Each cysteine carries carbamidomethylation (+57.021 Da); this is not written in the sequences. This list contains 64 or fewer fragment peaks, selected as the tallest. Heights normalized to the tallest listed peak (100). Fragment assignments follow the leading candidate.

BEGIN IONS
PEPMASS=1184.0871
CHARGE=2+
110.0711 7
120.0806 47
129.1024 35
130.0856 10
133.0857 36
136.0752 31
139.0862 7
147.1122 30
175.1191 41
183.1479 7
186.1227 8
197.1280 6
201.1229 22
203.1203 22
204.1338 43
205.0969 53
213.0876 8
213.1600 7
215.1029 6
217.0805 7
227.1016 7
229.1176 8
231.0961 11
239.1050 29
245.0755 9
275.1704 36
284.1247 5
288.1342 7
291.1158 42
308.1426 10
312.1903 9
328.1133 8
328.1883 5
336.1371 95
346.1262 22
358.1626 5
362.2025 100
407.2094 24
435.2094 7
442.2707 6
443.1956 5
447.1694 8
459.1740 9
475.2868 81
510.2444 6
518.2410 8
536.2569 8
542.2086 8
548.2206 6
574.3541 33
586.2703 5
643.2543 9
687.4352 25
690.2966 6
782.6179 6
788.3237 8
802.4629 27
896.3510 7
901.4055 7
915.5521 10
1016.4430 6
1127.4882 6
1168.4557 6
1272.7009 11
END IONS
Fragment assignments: 147.1122 (y1 +K), 204.1338 (y2 +G), 275.1704 (y3 +A), 362.2025 (y4 +S), 475.2868 (y5 +I), 574.3541 (y6 +V), 687.4352 (y7 +L), 802.4629 (y8 +D), 915.5521 (y9 +L), 1272.7009 (y12 +DEL), 205.0969 (b2 +FG), 336.1371 (b3 +M), 435.2094 (b4 +V), 536.2569 (b5 +T), 129.1024 (y1-H2O), 130.0856 (y1-NH3), 186.1227 (y2-H2O), 518.2410 (b5-H2O), 308.1426 (a3), 407.2094 (a4), 201.1229 (int VT), 213.0876 (int TE-H2O), 213.1600 (int LV), 215.1029 (int DV), 217.0805 (int DT), 229.1176 (int LD), 231.0961 (int TE), 245.0755 (int ED), 288.1342 (int GMV), 328.1133 (int TED-H2O), 328.1883 (int DLV), 346.1262 (int TED), 358.1626 (int DEL), 447.1694 (int TEDT), 459.1740 (int DVDE), 120.0806 (immonium F)
Shortlist:
  FGMVTEDTDVDELLDLVISAGK (confidence 99%)
Molecular formula: C103H167N23O38S | Calculated monoisotopic mass: 2366.1563 Da | Residues the ladder does not order: F1-G2, E6-V10, D11-L13

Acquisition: Species in the dataset: Spodoptera frugiperda and Trichoplusia ni. Sample details: strain: Sf21; material: cells; extract: tryptic peptides, high pH reversed-phase prefractionated; method: MaxQuant Andromeda peak list, HCD FTMS. The proteins were cleaved with trypsin. Fragment m/z values are singly charged equivalents where a charge could be assigned, and as recorded otherwise.